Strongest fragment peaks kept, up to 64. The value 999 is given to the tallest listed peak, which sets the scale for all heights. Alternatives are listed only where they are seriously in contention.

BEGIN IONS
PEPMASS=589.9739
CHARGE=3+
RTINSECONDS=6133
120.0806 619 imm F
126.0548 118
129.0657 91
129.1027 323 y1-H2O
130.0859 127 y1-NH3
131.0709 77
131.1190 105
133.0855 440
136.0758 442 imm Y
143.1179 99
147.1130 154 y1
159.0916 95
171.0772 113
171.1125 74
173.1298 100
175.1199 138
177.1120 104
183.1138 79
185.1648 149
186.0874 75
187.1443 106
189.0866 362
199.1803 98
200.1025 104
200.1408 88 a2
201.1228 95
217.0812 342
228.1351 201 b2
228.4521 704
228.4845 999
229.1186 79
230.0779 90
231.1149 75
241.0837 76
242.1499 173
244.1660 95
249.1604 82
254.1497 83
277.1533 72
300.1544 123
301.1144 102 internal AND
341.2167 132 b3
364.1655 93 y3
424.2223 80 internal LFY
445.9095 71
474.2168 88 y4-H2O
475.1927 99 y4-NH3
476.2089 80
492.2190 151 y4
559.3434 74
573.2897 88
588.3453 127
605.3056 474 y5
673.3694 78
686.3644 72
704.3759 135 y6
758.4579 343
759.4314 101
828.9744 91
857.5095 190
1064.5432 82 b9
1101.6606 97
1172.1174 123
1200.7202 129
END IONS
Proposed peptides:
- LNLFYLANDVIQNCK (high)
Mods: none
Molecular formula: C80H126N20O23S
Calculated mass: 1766.9025 Da
Bonds covered: 7 of 14
Taxon: Homo sapiens
Precursor neutral mass: 1766.900 Da

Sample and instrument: organism=Homo sapiens. Sample details: strain: HEK-293T; material: nuclear extract; extract: mNeonGreen-Trap immunoprecipitation. Peptides were produced with trypsin as the protease. Recorded with HCD fragmentation (instrument: Orbitrap Exploris 480).